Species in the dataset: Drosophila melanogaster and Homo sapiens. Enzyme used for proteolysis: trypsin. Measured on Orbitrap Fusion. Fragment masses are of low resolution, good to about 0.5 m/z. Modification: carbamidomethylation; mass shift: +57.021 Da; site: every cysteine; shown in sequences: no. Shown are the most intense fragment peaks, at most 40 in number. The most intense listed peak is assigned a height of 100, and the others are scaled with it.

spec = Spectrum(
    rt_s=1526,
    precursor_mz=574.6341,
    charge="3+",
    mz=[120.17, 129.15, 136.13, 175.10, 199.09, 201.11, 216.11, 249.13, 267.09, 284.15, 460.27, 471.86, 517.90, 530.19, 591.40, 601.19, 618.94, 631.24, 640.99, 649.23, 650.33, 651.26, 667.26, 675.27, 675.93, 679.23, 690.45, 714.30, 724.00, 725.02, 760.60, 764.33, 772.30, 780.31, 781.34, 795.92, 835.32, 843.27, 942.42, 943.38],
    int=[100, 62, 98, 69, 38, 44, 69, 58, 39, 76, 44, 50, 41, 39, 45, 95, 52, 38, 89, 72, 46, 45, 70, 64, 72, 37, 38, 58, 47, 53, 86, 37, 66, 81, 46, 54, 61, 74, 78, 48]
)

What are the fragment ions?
[(284.15, "y2 +HK"), (530.19, "y4 +MD"), (601.19, "y5 +A"), (714.30, "y6 +I"), (843.27, "y7 +E"), (942.42, "y8 +V"), (471.86, "y8++"), (679.23, "y12++"), (267.09, "b2 +EH"), (667.26, "b6"), (780.31, "b7 +L"), (649.23, "b6-H2O"), (781.34, "b7 isotope"), (943.38, "y8 isotope")]

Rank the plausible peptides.
EHVTSILVEIAMDHK
ID confidence: secure
Alternative assignments: none close

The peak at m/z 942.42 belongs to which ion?
m/z 942.42 = y8; the last 8 residues (VEIAMDHK), charge 1+.

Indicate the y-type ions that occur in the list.
y2, y4, y5, y6, y7, y8 and y12.

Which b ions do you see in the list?
b2, b6 and b7.